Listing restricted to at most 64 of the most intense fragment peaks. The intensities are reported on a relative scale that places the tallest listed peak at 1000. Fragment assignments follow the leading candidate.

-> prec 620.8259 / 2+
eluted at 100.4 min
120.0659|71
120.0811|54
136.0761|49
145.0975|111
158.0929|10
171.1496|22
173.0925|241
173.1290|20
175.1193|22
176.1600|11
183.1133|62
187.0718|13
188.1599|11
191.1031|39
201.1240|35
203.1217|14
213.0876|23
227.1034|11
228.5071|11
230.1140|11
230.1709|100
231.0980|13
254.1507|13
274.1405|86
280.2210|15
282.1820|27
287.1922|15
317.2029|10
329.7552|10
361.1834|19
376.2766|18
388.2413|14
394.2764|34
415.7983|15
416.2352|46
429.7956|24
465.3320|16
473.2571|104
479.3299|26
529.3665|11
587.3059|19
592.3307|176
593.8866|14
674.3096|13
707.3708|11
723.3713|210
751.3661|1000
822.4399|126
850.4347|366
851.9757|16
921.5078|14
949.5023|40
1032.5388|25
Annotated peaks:
- 120.0659: y1+
- 120.0811: immonium F
- 173.0925: y2-H2O+
- 173.1290: int(VT-CO)
- 183.1133: int(VT-H2O)
- 187.0718: int(EG)
- 191.1031: y2+
- 201.1240: int(VT)
- 230.1709: intact tag
- 274.1405: y3-H2O+
- 287.1922: b1+
- 388.2413: a2+
- 416.2352: b2+
- 473.2571: b3+
- 723.3713: a5+
- 751.3661: b5+
- 822.4399: a6+
- 850.4347: b6+
- 921.5078: a7+
- 949.5023: b7+
- 1032.5388: b8-H2O+
Ranking:
- (tmt)-GEGFMVVTAT (prob. 99%)
PTMs: a TMT 6/10/11-plex tag on the N-terminus
Molecular formula: C52[13C]4H90N11[15N]O17S
Precursor mass error: +0.0 ppm
Bonds covered: 8 of 9
From protein: Plasma membrane ATPase 1 (PMA1, P05030)
Location: 254-263
Protein's organism: Saccharomyces cerevisiae
Order not shown by the fragments: F4-M5

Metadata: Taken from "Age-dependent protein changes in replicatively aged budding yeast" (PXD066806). The biological source of the sample is Saccharomyces cerevisiae. The sample: strain: BY4743 (diploid); material: isolated nuclei. Enzyme: trypsin. Instrument: Q Exactive.